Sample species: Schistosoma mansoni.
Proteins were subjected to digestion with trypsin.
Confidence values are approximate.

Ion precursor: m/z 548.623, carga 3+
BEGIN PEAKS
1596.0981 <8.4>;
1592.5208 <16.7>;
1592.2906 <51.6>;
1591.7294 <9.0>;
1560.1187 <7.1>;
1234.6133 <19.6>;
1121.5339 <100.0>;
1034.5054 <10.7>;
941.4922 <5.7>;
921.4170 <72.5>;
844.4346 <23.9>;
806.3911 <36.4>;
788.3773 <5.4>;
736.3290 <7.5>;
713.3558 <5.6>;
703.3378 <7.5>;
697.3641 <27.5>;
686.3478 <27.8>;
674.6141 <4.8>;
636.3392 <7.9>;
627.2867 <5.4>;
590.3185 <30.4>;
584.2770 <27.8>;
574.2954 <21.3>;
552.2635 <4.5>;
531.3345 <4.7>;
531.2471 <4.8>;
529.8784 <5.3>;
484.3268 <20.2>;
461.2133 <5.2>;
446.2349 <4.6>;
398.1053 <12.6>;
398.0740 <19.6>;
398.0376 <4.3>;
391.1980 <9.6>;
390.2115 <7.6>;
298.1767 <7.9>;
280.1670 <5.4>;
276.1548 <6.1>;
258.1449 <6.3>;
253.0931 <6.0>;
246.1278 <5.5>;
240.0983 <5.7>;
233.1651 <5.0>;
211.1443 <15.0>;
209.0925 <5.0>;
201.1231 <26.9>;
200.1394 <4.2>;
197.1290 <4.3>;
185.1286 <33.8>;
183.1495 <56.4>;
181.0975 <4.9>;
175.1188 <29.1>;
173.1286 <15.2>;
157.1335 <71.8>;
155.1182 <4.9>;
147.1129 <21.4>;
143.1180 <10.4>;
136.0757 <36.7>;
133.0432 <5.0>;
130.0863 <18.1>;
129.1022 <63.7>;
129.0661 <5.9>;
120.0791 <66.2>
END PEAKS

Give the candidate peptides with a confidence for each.
AIQPISIN[+0.9840]SEGKEEK, probability 0.99

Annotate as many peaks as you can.
y10 1121.5339 | y8 921.4170 | a2 157.1335 | y1-H2O 129.1022 | y7 806.3911 | b2 185.1286 | y5 590.3185 | y1 147.1129 | y11 1234.6133 | y1-NH3 130.0863 | y9 1034.5054 | internal PIS 298.1767 | y2-H2O 258.1449 | y2 276.1548 | y7-H2O 788.3773 | internal PIS-H2O 280.1670 | y8^2 461.2133 | y10-H2O^2 552.2635

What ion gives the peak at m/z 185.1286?
The annotation at m/z 185.1286 is b2, which stands for the first 2 residues (AI), charge 1+.

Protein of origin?
Tr-type G domain-containing protein (A0A5K4F8X9), residues 91 to 105.

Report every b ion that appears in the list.
b2.